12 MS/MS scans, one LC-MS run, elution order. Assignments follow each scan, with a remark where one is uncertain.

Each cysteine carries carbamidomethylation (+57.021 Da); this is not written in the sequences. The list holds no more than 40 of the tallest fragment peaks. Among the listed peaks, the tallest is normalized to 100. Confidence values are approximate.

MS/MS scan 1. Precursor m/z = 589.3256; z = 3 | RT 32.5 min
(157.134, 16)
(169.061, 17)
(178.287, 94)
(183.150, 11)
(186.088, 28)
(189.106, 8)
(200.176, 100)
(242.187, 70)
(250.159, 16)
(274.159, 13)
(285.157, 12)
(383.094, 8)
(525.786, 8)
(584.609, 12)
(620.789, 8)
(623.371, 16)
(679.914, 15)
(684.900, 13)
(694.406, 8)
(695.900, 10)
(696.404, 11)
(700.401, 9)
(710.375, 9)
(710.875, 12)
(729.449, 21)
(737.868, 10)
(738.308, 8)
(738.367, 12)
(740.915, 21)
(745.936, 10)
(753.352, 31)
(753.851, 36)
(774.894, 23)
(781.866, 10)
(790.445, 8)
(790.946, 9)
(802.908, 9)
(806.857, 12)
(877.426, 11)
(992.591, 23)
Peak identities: none made
Top hit: none found
Measured neutral mass: 1764.955 Da

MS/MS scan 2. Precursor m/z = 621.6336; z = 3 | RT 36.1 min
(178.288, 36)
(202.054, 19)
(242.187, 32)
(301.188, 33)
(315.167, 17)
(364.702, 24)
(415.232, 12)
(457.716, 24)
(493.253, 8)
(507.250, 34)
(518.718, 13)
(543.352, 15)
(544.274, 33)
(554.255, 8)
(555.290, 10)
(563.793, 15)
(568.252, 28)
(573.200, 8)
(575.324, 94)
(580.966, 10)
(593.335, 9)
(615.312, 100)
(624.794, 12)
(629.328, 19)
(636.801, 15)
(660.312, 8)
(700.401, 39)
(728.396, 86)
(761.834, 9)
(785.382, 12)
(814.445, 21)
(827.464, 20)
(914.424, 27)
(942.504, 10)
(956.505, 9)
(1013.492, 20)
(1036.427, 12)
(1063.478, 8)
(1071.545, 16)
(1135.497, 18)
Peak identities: [(1036.43, "y_9+"), (518.72, "y_9++"), (624.79, "y_11++"), (615.31, "b_5+"), (827.46, "b_7+"), (942.50, "b_8+")]
Top hit: CELIVVIDCHMTSSAK
ID confidence: outside chance
Could also be: CELIVIVDCHMTSSAK - outside chance
These differ by one swap of neighbours.
Measured neutral mass: 1861.879 Da

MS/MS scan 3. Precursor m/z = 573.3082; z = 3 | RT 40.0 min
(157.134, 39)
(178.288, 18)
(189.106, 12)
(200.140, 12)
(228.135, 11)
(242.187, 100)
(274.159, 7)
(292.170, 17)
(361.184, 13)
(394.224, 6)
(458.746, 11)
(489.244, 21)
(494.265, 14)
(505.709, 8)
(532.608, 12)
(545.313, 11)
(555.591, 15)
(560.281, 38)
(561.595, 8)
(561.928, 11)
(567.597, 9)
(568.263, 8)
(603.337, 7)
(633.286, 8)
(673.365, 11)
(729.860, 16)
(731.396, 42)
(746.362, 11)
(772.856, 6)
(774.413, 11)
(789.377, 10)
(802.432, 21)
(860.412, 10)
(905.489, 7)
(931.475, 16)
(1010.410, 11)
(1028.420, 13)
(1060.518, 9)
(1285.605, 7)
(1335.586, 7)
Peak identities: [(545.31, "y_4+"), (1060.52, "b_10+")]
Top hit: IESAVSQGKCIAWIR
ID confidence: uncertain
Could also be: MFKSSIRNIFYPSK - outside chance
The fragments do not clearly separate these candidates.
Measured neutral mass: 1716.903 Da
Probable second peptide in the scan: EMLEHM[Oxidation]ASTLAQGER, charge 3, m/z 573.60; its peaks: y_3+ 361.18, y_4+ 489.24, y_5+ 560.28, y_6+ 673.37, y_7+ 774.41

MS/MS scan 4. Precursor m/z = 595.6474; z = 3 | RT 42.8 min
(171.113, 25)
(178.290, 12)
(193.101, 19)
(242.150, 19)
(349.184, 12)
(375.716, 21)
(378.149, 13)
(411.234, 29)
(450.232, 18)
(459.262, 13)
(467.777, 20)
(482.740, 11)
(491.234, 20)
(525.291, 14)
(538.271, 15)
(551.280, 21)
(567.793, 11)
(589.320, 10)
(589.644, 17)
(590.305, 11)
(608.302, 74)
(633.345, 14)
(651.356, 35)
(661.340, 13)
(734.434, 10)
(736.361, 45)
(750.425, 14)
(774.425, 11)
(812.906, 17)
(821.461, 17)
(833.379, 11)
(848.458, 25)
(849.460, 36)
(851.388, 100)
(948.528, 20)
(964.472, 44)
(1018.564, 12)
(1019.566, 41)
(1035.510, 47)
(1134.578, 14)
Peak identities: none made
Top hit: unknown
Measured neutral mass: 1783.920 Da

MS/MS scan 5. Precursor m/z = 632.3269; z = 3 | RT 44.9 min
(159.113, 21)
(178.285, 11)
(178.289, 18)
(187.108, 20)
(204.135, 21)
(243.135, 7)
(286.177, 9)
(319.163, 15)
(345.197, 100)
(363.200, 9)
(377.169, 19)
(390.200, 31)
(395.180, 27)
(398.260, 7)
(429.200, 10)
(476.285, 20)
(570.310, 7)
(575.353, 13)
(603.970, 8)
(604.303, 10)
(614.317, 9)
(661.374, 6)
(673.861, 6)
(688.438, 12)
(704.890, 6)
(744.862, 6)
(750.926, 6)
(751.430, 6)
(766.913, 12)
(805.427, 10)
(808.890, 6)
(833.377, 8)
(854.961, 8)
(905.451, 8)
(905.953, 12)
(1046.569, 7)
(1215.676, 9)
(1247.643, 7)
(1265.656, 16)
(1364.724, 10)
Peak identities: none made
Top hit: no reliable match
Measured neutral mass: 1893.959 Da

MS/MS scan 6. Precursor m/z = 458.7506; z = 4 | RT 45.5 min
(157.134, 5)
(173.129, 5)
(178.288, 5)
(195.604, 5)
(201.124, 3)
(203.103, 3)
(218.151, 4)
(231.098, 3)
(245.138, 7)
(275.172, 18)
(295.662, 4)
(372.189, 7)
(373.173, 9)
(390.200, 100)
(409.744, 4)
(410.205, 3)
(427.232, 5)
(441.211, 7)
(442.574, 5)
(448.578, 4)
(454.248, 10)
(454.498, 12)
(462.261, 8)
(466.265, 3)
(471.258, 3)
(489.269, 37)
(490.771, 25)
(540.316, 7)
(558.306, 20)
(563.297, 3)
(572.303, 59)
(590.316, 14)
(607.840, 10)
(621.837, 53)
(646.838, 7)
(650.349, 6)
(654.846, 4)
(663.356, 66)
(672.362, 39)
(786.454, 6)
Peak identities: [(218.15, "y_2+"), (275.17, "y_3+"), (427.23, "b_4+"), (540.32, "b_5+"), (786.45, "b_7+"), (462.26, "b_8++"), (490.77, "b_9++"), (572.30, "b_10++"), (621.84, "b_11++"), (672.36, "b_12++"), (448.58, "b_12+++"), (201.12, "y_2-NH3+"), (372.19, "y_4-NH3+"), (471.26, "y_5-NH3+"), (410.21, "b_4-NH3+"), (563.30, "b_10-H2O++"), (663.36, "b_12-H2O++"), (454.25, "parent-NH3++++"), (454.50, "parent-NH3++++ iso1")]
Top hit: KPSNLFVHGYVTVNGAK via the M+1 peak
ID confidence: probable
Could also be: -
Elemental formula: C84H131N23O23
Bonds covered: 10 of 16
Measured neutral mass: 1830.973 Da (M+1 peak)

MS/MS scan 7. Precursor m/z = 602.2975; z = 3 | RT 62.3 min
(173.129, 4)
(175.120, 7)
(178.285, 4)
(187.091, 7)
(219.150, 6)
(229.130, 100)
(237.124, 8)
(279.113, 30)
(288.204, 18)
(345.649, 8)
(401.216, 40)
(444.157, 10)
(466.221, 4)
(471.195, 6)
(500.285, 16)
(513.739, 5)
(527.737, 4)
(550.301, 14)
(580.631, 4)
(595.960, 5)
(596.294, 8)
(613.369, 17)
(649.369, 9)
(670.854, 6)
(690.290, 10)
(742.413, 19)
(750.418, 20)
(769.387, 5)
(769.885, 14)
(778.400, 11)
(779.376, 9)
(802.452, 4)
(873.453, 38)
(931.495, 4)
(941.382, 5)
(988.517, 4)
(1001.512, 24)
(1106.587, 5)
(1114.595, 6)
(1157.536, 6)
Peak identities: none made
Top hit: unknown
Measured neutral mass: 1803.871 Da
Part of the spectrum fits: TM[Oxidation]NTPHGDAITVFDLR, charge 3, m/z 601.96; its peaks: y_1+ 175.12, y_2+ 288.20, y_4+ 550.30, y_5+ 649.37, y_6+ 750.42, b_9+ 941.38, y_10+ 1106.59

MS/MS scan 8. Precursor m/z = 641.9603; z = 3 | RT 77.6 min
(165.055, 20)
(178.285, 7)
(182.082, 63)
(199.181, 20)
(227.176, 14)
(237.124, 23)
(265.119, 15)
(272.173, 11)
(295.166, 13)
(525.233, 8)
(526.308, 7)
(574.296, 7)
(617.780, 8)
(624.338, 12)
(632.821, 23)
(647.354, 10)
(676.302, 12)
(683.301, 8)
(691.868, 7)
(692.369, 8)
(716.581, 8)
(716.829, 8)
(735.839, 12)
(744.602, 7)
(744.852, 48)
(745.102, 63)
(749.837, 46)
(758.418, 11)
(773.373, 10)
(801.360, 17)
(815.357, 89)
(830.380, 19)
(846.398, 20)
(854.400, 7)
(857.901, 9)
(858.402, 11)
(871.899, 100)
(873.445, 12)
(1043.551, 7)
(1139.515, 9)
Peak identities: none made
Top hit: unassigned
Measured neutral mass: 1922.859 Da

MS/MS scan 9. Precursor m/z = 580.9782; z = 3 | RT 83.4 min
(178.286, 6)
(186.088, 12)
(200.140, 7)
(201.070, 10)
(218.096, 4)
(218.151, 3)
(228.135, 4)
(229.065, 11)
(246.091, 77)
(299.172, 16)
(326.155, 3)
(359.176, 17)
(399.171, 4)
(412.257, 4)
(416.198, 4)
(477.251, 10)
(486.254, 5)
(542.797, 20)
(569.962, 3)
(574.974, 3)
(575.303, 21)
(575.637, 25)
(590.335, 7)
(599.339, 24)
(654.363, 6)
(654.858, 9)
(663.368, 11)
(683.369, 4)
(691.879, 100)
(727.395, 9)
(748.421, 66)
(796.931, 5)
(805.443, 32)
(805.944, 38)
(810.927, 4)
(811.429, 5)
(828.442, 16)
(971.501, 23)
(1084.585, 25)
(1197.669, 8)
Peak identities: none made
Top hit: no peptide assigned
Measured neutral mass: 1739.913 Da

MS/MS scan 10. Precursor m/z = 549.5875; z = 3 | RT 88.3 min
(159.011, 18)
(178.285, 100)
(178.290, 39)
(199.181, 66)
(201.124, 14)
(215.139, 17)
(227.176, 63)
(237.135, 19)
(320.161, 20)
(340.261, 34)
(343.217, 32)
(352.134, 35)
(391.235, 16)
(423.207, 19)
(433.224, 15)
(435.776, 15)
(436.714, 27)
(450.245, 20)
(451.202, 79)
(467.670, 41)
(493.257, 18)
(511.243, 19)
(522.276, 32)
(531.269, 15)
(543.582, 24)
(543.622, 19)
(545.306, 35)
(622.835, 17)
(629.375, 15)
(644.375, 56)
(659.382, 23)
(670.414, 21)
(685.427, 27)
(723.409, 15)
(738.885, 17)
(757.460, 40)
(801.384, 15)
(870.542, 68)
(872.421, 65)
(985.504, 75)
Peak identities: none made
Top hit: no peptide assigned
Measured neutral mass: 1645.741 Da

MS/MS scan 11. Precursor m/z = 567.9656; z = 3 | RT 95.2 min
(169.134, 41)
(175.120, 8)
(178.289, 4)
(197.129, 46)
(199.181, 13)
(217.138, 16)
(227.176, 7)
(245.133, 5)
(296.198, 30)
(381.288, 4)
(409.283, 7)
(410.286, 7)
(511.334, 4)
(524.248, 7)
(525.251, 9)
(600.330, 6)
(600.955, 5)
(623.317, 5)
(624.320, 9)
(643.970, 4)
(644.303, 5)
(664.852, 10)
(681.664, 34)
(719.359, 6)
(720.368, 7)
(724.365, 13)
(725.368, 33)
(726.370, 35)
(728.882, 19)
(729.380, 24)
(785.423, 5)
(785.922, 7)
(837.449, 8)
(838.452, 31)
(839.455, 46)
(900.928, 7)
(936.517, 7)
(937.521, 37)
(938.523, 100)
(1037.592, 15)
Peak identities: none made
Top hit: unidentified
Measured neutral mass: 1700.875 Da

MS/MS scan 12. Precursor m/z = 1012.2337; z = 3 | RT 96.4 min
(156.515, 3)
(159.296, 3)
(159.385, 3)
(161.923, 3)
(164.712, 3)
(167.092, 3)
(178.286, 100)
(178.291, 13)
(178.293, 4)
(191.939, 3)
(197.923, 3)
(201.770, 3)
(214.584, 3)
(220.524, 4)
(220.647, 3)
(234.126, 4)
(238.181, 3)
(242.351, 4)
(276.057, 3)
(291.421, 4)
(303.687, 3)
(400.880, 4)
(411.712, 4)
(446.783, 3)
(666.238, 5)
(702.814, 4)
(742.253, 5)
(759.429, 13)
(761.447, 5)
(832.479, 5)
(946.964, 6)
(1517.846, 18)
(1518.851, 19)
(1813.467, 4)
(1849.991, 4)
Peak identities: [(761.45, "y_7+"), (1517.85, "b_14+"), (759.43, "b_14++"), (1518.85, "b_14+ iso1")]
Top hit: VGYRVLMTLLRSAGSPVPFGATATLITDK
ID confidence: uncertain
Could also be: -
Measured neutral mass: 3033.679 Da

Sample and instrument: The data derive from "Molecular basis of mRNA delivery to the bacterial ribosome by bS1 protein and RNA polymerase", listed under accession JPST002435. The sample under study is from Escherichia coli. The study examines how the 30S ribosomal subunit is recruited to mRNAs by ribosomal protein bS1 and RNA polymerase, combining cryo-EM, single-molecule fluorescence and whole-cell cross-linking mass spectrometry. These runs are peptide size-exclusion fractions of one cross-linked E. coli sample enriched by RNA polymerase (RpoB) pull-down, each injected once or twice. Sample conditions: fraction: peptide SEC fraction 10. Digestion of the proteins employed trypsin. Instrument: Orbitrap Fusion Lumos, HCD.